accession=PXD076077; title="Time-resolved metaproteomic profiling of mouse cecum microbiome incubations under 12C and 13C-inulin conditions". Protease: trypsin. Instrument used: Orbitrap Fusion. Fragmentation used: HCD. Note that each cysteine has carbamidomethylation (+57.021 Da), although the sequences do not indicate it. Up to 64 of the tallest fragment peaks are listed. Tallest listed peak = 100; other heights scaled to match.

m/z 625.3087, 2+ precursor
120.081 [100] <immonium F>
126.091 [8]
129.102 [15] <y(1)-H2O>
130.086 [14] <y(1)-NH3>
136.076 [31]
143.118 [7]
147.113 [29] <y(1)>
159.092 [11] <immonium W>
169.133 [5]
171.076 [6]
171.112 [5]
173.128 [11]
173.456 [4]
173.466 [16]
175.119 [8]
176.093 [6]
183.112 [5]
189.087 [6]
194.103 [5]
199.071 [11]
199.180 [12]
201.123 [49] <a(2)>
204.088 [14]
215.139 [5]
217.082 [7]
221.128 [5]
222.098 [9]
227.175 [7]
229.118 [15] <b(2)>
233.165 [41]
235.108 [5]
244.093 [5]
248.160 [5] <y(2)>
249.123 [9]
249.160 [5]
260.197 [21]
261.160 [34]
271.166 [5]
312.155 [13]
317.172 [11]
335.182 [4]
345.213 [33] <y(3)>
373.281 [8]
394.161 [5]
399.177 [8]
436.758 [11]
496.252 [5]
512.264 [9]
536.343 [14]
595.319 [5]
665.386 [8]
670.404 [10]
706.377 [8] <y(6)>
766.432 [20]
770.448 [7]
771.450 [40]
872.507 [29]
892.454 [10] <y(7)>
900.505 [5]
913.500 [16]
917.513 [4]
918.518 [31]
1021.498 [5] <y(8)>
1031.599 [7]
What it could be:
  DLEWDFVPTK | confident
PTMs: none
Chemical formula: C59H84N12O18
Calculated mass: 1248.6027 Da
Precursor error: +0.2 ppm
Intensity explained: 33%
Bonds covered: 6 of 9
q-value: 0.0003
Observed mass: 1248.603 Da
Order taken from the database: D1-L2, D5-V7